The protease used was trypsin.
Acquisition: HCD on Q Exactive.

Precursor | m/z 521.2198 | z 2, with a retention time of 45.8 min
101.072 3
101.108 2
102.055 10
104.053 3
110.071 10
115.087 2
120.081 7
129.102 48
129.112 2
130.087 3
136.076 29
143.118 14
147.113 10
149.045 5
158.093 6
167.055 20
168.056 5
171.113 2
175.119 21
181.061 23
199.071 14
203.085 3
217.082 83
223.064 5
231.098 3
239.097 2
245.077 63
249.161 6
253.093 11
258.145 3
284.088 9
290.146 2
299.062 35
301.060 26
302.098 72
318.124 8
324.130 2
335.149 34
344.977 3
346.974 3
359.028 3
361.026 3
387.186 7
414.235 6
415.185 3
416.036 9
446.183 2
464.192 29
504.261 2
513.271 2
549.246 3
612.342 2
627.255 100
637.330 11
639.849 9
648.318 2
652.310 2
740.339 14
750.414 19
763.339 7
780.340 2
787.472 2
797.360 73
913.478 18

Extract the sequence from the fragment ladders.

The precursor has m/z 521.2198 and charge 2+, which gives a neutral mass of 1040.425 Da.

The y ions, taken from the C-terminus, build up from water plus a proton (19.018):
y1 175.119: +156.101 = R
y2 335.149: +160.030 = C(+57.02)
y3 464.192: +129.043 = E
y4 627.255: +163.063 = Y
y5 740.339: +113.084 = L/I
y6 797.360: +57.021 = G
Interval from the last y ion to the full peptide (MH+): 244.07 = perhaps D + E, or M(+15.99) + P (order unknown)

b series, reading in from the N-terminus, initial value a proton (1.007):
b2 245.077: +244.070 = perhaps D + E, or M(+15.99) + P (order unknown)
b3 302.098: +57.021 = G
b4 415.185: +113.087 = L/I

Partial sequence: [244.070 Da]GLYEC(cam)R. Any L could be I.

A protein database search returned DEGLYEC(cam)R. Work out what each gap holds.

244.070: DE, 244.070 by calculation
Total: 1040.423 Da calculated, 1040.425 Da from the precursor.

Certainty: 0.99
Fragment ions:
  102.055 immonium E
  129.112 immonium R
  136.076 immonium Y
  143.118 internal GL-CO
  158.093 y(1)-NH3
  171.113 internal GL
  175.119 y(1)
  217.082 a(2)
  245.077 b(2)
  284.088 b(3)-H2O
  302.098 b(3)
  318.124 y(2)-NH3
  335.149 y(2)
  387.186 a(4)
  415.185 b(4)
  446.183 y(3)-H2O
  464.192 y(3)
  627.255 y(4)
  740.339 y(5)
  780.340 y(6)-NH3
  797.360 y(6)